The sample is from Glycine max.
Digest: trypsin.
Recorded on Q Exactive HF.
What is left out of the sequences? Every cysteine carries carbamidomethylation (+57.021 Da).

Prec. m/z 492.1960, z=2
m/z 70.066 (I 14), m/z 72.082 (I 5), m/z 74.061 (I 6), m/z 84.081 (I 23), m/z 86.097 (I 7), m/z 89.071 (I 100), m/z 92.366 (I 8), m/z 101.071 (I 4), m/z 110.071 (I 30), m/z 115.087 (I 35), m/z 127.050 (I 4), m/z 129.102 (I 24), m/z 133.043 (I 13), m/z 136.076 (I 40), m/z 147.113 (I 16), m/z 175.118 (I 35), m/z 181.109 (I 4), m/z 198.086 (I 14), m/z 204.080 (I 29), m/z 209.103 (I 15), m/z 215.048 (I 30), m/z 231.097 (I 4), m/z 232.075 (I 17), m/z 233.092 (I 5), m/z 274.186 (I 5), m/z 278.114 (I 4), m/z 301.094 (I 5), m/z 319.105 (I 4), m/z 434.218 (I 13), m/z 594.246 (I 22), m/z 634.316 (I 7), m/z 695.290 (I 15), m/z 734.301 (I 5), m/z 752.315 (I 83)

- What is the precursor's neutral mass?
  The neutral mass is 982.377 Da, from (m/z − 1.00728) × 2.

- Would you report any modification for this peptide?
  None.

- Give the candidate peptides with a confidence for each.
  ACGTCCVR
Probability correct: 99%

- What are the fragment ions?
  Imm-V 72.08, Imm-T 74.06, Imm-C(cam) 133.04, y1 175.12, a2 204.08, b2 232.08, y2 274.19, CGT-H2O internal 301.09, CGT internal 319.11, y3 434.22, y4 594.25, y5 695.29, y6-H2O 734.30, y6 752.32

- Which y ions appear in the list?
  y1, y2, y3, y4, y5 and y6.

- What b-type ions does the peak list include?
  b2.